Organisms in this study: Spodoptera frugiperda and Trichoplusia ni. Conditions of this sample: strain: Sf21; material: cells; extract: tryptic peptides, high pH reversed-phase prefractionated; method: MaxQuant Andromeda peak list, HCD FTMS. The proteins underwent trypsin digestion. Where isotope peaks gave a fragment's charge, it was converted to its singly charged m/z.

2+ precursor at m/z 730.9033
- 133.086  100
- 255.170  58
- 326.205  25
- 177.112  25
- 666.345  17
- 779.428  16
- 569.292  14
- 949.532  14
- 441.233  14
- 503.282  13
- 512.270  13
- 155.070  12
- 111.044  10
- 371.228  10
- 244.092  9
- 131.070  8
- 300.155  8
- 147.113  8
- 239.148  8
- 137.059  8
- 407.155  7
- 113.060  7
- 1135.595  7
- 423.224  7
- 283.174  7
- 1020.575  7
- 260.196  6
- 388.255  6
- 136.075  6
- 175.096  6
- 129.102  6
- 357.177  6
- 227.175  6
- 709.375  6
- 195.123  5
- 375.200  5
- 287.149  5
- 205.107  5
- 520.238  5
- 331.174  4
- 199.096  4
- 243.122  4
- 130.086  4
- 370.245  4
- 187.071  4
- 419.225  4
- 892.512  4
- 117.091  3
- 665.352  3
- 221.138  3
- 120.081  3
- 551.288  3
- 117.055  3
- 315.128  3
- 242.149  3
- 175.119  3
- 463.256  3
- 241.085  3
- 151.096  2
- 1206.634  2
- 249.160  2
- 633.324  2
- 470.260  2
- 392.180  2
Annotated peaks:
m/z 129.102: y1-H2O+
m/z 130.086: y1-NH3+
m/z 136.075: imm Y
m/z 147.113: y1+
m/z 187.071: internal AD
m/z 227.175: a2+
m/z 242.149: internal QL
m/z 244.092: internal DQ
m/z 255.170: b2+
m/z 260.196: y2+
m/z 300.155: internal LAD
m/z 315.128: internal ADAG
m/z 326.205: b3+
m/z 357.177: internal DQL
m/z 370.245: y3-H2O+
m/z 371.228: y3-NH3+
m/z 388.255: y3+
m/z 392.180: internal LYD
m/z 407.155: internal YDQ
m/z 423.224: b4-H2O+
m/z 441.233: b4+
m/z 503.282: y4+
m/z 512.270: b5+
m/z 520.238: internal LYDQ
m/z 569.292: b6+
m/z 666.345: y5+
m/z 779.428: y6+
m/z 892.512: y7+
m/z 949.532: y8+
m/z 1020.575: y9+
m/z 1135.595: y10+
m/z 1206.634: y11+
Likeliest peptide: [Formyl]-ILADAGLLYDQLK (0.55); alternatively [Formyl]-LLADAGLLYDQLK (0.35)
Leucine and isoleucine cannot be told apart here.
Observed mass: 1459.792 Da